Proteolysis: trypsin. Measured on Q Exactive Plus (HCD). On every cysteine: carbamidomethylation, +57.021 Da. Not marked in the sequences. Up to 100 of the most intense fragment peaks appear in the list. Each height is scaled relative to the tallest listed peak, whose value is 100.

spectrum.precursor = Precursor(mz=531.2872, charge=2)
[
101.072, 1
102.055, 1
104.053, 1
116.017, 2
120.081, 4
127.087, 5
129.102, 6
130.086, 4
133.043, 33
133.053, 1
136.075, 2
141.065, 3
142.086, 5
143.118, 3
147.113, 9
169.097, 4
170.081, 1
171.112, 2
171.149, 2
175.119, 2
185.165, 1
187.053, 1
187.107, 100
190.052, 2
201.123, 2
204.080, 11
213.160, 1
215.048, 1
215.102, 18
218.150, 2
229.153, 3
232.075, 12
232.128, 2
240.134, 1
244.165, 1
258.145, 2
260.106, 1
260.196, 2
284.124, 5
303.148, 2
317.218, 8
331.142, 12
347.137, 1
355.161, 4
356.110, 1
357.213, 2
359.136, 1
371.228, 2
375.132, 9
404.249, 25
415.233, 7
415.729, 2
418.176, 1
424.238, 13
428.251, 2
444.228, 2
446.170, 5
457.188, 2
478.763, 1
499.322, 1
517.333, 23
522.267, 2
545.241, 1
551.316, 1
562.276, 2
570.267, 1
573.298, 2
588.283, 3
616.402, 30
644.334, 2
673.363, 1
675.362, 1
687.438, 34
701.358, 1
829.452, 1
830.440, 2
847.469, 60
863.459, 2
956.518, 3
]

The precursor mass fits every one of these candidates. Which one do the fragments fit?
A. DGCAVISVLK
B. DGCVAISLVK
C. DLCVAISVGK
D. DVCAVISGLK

D, sequence DVCAVISGLK.

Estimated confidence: 99%
Fragment assignments: y1-H2O 129.102 | y1-NH3 130.086 | C(cam) immonium 133.043 | AV-CO internal 143.118 | y1 147.113 | AV internal 171.112 | VI-CO internal 185.165 | a2 187.107 | IS internal 201.123 | CA-CO internal 204.080 | VI internal 213.160 | b2 215.102 | CA internal 232.075 | ISG-H2O internal 240.134 | ISG internal 258.145 | VC internal 260.106 | y2 260.196 | y3 317.218 | VCA internal 331.142 | a3 347.137 | VISG internal 357.213 | AVIS internal 371.228 | b3 375.132 | y4 404.249 | y8-H2O 2+ 415.233 | y8-NH3 2+ 415.729 | a4 418.176 | y8 2+ 424.238 | CAVI internal 444.228 | b4 446.170 | y5-H2O 499.322 | y5 517.333 | b5 545.241 | y6 616.402 | y7 687.438 | y8-H2O 829.452 | y8-NH3 830.440 | y8 847.469